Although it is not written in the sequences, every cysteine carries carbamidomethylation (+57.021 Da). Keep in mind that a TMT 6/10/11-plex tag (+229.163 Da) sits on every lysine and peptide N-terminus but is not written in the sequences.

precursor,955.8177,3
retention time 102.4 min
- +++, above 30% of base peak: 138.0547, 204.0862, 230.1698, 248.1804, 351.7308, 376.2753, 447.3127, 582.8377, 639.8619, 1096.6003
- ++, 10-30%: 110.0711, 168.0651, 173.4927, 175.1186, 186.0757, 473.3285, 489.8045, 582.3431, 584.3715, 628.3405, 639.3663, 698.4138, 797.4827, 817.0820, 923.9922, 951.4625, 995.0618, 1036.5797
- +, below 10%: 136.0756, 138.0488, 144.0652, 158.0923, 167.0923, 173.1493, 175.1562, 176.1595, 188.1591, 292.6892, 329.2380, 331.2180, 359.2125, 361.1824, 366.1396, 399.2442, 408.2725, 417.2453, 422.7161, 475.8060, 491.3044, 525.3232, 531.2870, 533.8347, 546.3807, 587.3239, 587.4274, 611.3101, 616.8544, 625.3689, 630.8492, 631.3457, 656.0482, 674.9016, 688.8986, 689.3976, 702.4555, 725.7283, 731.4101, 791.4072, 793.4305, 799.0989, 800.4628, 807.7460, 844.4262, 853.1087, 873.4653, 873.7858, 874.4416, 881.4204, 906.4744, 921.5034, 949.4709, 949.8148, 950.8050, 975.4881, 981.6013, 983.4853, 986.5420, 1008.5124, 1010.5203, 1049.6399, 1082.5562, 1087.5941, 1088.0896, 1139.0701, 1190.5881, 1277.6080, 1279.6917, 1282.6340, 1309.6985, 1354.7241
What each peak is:
110.07  Imm-H
138.05  oxonium HexNAc fragment
144.07  oxonium HexNAc fragment
168.07  oxonium HexNAc-2H2O
186.08  oxonium HexNAc-H2O
204.09  oxonium HexNAc
230.17  tag ion
292.69  y(3)++
331.22  b(1)
366.14  oxonium HexHexNAc
376.28  y(1)
399.24  y(5)++
447.31  y(2)
491.30  y(7)++
584.37  y(3)
698.41  y(4)
797.48  y(5)
799.10  Y2+++
853.11  Y3+++
981.60  y(7)
995.06  Y0++
1008.51  b(7)
1096.60  Y1++
Possible identities: {"TNSTFVEALVNHAK plus an N-glycan near 876 Da; its composition is open": 0.90}
Measured neutral mass: 2864.431 Da

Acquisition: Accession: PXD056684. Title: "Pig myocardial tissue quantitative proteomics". The sample under study is from Sus scrofa domesticus. The sample: strain: Large White; material: myocardial tissue. Peptides were generated by digestion with trypsin. Run on Orbitrap Fusion, fragmented with HCD.